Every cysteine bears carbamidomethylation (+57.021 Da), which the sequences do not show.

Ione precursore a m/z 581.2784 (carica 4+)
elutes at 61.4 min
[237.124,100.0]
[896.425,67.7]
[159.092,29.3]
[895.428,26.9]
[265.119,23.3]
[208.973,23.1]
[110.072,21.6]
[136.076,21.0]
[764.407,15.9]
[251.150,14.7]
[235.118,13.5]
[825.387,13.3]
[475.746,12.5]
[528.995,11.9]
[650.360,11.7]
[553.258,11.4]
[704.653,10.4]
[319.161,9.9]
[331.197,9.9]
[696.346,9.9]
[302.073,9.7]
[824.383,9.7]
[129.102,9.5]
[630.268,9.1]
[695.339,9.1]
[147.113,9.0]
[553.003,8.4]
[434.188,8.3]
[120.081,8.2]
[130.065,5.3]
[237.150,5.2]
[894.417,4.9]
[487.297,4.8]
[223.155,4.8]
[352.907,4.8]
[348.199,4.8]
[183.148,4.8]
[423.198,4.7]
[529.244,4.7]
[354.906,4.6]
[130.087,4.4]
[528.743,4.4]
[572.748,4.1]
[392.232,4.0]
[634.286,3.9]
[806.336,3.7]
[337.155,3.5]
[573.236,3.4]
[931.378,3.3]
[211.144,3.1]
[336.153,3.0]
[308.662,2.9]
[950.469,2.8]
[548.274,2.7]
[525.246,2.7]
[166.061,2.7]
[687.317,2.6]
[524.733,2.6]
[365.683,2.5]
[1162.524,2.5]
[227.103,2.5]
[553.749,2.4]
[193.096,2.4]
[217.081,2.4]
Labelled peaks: 110.072 [immonium H], 129.102 [y1-H2O], 130.087 [y1-NH3], 136.076 [immonium Y], 147.113 [y1], 159.092 [immonium W], 183.148 [a2], 211.144 [b2], 331.197 [y3], 348.199 [b3], 423.198 [y10³⁺], 475.746 [y7²⁺], 487.297 [y4], 528.743 [y17⁴⁺], 553.003 [y18⁴⁺], 553.258 [y18⁴⁺ isotope], 634.286 [y10²⁺], 650.360 [y5], 704.653 [y17³⁺], 764.407 [y6], 806.336 [y13²⁺], 1162.524 [y9-H2O]
Candidate peptides: {"LPHLLHDNDSDDWNYRPSK": 0.99}
Molecular formula: C102H148N30O33; Mass error: +0.9 ppm; Share of listed intensity explained: 32%; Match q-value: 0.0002; Measured neutral mass: 2321.084 Da; Order taken from the database: L4-H6, D7-D9, S10-D12, P17-S18
Probably co-isolated: TYAEFIDGDK/2 at m/z 579.77, with 265.119 [b2], 319.161 [y3], 336.153 [b3], 434.188 [y4], 894.417 [y8]

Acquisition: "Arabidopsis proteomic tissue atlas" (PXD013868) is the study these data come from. The sample was prepared from Arabidopsis thaliana. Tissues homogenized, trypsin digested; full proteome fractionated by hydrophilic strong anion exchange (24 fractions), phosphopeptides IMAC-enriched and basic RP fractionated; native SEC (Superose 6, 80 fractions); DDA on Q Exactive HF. Conditions of this sample: strain: Columbia-0; genotype: wild type. Protein digestion was performed with trypsin. The mass spectrometer used was Q Exactive HF, with HCD as the fragmentation method.